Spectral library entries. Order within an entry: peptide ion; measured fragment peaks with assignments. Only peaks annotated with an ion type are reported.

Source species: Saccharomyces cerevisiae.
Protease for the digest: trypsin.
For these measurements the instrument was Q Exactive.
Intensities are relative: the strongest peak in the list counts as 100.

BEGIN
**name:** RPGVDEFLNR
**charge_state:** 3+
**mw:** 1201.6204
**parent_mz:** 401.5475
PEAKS
    84.045 15 imm(E-H2O)
    86.097 40 imm(L/I)
    88.040 9 imm(D)
    102.055 21 imm(E)
    120.081 100 imm(F)
    157.108 4 y1-H2O+
    175.118 33 y1+
    217.081 6 internal-DE-CO
    245.076 10 internal-DE
    254.160 12 b2+
    272.134 16 y2-NH3+
    289.161 48 y2+
    311.182 28 b3+
    382.255 17 a4+
    410.250 22 b4+
    508.251 6 b5-NH3+
    525.276 51 b5+
    549.312 46 y4+
    626.323 16 a6+
    636.310 7 b6-H2O+
    654.319 47 b6+
    660.342 8 y5-H2O+
    678.357 8 y5+
    793.382 2 y6+
    801.381 7 b7+
END
Estimated confidence: 99%

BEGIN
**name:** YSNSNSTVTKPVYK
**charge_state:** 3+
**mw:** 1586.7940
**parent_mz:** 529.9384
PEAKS
    129.102 17 y1-H2O+
    130.086 7 y1-NH3+
    136.076 100 imm(Y)
    147.112 13 y1+
    174.087 3 internal-SN-CO
    202.082 12 internal-SN
    223.107 20 a2+
    230.149 2 internal-TK
    251.102 5 b2+
    310.175 12 y2+
    506.297 27 y4+
    612.335 4 y11++
    634.390 5 y5+
    735.438 15 y6+
    834.507 11 y7+
    935.552 7 y8+
    1022.590 7 y9+
END
Estimated confidence: 99%